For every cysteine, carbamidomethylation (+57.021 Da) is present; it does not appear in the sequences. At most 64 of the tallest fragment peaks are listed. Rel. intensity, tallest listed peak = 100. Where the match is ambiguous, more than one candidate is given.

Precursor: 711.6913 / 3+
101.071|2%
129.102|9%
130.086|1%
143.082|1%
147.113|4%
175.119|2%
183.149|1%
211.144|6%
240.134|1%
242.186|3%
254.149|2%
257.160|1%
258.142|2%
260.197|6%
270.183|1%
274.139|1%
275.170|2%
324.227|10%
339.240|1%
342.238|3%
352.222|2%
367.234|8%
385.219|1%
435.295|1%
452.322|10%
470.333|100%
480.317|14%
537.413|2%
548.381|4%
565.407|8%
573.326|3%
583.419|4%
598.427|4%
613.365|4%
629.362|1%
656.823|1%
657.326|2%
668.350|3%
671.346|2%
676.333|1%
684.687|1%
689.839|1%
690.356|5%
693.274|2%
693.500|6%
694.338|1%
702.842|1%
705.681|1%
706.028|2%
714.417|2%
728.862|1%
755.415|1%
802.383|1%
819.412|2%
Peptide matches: no reliable match
Precursor neutral mass: 2132.052 Da

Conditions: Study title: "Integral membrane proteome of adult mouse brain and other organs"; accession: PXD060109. Sample organism: Mus musculus. Recorded for this sample: genotype: wild type; material: skeletal muscle; extract: integral membrane fraction (carbonate-extracted); time: adult. Protease for the digest: trypsin.